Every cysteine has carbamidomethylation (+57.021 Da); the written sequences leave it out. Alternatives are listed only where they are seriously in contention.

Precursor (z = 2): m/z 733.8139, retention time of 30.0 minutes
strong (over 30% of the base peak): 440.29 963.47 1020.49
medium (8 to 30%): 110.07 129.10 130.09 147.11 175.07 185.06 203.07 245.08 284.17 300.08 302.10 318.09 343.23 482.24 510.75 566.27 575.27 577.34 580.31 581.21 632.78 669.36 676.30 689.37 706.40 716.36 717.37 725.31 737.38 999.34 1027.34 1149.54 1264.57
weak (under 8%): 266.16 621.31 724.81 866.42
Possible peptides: {"DSDEGPECHPPVK": 0.99}
Molecular formula: C60H91N17O24S
Mass error: -0.8 ppm
Explained intensity: 82%
From protein: Desmocollin-1 (DSC1, Q08554)
Taxon: Homo sapiens
Neutral mass: 1465.613 Da
Specificity: one end was not made by the enzyme
Fragment matches:
ion	m/z
Imm-H	110.07
y1-H2O	129.10
y1-NH3	130.09
y1	147.11
a2	175.07
b2-H2O	185.06
b2	203.07
internal DE	245.08
b3-H2O	300.08
internal DEG	302.10
b3	318.09
y3	343.23
y4	440.29
y8²⁺	482.24
y9²⁺	510.75
y10-H2O²⁺	566.27
y10²⁺	575.27
y5	577.34
y11²⁺	632.78
y12²⁺	676.30
precursor-H2O²⁺	724.81
precursor-H2O²⁺ M+1	725.31
y6	737.38
y7	866.42
y8	963.47
a9	999.34
y9	1020.49
b9	1027.34
y10	1149.54
y11	1264.57

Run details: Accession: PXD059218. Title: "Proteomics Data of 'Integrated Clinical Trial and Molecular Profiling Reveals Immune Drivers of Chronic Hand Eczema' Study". Species: Homo sapiens. Experimental condition: material: skin. Protease used: trypsin. These are HCD spectra acquired on Orbitrap Exploris 480.